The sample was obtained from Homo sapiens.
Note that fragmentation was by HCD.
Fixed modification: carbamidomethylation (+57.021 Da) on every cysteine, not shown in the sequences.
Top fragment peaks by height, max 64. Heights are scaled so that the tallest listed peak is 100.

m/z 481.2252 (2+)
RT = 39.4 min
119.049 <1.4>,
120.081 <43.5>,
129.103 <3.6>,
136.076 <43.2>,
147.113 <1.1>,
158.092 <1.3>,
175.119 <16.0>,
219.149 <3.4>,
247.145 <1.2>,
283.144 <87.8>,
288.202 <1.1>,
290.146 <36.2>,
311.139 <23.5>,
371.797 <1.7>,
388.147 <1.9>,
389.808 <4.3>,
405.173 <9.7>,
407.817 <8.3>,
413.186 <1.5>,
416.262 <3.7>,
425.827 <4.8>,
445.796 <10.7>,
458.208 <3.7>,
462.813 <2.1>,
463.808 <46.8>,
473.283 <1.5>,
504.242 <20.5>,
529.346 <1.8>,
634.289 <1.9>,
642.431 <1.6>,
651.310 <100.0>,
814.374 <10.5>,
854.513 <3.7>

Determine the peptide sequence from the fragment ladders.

The precursor sits at m/z 481.2252 with charge 2+, so the neutral mass is 960.436 Da.

We read the y series from the C-terminus, starting from water plus a proton (19.018):
y1 175.119: +156.101 = R
y2 290.146: +115.027 = D
y3 405.173: +115.027 = D
y4 504.242: +99.069 = V
y5 651.310: +147.068 = F
y6 814.374: +163.064 = Y
The last y ion falls 147.07 short of MH+, which corresponds to F

b series | from N-terminus | start H+ (1.007):
b2 311.139: +310.132 = a gap that could be F + Y
b3 458.208: +147.069 = F

Match: FYFVDDR, calculated mass 960.434 Da.

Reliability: secure, 99%
Peak annotations:
* 175.119 = y1
* 290.146 = y2
* 405.173 = y3
* 504.242 = y4
* 651.310 = y5
* 814.374 = y6
* 311.139 = b2
* 458.208 = b3
* 158.092 = y1-NH3
* 388.147 = y3-NH3
* 634.289 = y5-NH3
* 283.144 = a2
* 219.149 = internal FV-CO
* 247.145 = internal FV
* 120.081 = Imm-F
* 136.076 = Imm-Y